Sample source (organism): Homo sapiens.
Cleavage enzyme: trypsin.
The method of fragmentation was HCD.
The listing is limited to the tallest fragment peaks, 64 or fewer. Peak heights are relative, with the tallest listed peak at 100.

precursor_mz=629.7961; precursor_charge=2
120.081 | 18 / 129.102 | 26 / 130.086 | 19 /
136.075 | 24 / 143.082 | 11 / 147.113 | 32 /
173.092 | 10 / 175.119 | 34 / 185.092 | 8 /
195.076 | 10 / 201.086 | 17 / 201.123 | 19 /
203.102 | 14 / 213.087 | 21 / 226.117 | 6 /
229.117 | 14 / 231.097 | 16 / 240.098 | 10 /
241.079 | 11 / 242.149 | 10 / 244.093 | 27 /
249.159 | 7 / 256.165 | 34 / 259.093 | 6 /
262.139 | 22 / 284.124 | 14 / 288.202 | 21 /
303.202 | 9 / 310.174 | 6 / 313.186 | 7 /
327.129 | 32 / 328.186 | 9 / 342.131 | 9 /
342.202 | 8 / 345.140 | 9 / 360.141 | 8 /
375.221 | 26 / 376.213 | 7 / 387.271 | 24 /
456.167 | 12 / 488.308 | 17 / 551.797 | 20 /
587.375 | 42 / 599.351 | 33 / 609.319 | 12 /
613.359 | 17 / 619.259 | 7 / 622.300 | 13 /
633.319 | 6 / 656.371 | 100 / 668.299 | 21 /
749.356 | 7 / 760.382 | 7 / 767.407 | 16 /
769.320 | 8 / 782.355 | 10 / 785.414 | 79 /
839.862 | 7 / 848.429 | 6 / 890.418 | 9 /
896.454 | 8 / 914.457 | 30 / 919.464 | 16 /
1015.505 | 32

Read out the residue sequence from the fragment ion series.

The precursor ion (m/z 629.7961, charge 2+) has a neutral mass of 1257.578 Da.

The y series goes from the C-terminus, and its starting value is water plus a proton (19.018):
y1 175.119: +156.101 = R
y2 288.202: +113.083 = L/I
y3 387.271: +99.069 = V
y5 599.351: +212.080 = perhaps D + P (order unknown)
y6 656.371: +57.020 = G
y7 785.414: +129.043 = E
y8 914.457: +129.043 = E
y9 1015.505: +101.048 = T
Gap between the last y ion and the whole peptide (MH+): 243.08 = perhaps D + Q, or E + N (order unknown)

b series, N-terminal residue first, counted from a proton (1.007):
b2 244.093: +243.086 = perhaps D + Q, or E + N, or G + W (order unknown)
b3 345.140: +101.047 = T

Together the steps give [243.086 Da]TEEG[212.080 Da]VLR, with each open stretch written as its mass. L = Leu or Ile.

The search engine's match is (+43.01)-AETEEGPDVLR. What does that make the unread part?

Gap 243.086 -> (+43.01)-AE (243.086)
Gap 212.080 -> PD (212.080)
Calculated mass 1257.584 Da; observed 1257.578 Da.

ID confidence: 99%
Fragment ions: 175.119 is y1, 288.202 is y2, 387.271 is y3, 599.351 is y5, 656.371 is y6, 785.414 is y7, 914.457 is y8, 1015.505 is y9, 244.093 is b2, 345.140 is b3, 767.407 is y7-H2O, 896.454 is y8-H2O, 327.129 is b3-H2O, 284.124 is EGP internal, 328.186 is DVL internal, 342.131 is ETE-H2O internal, 360.141 is ETE internal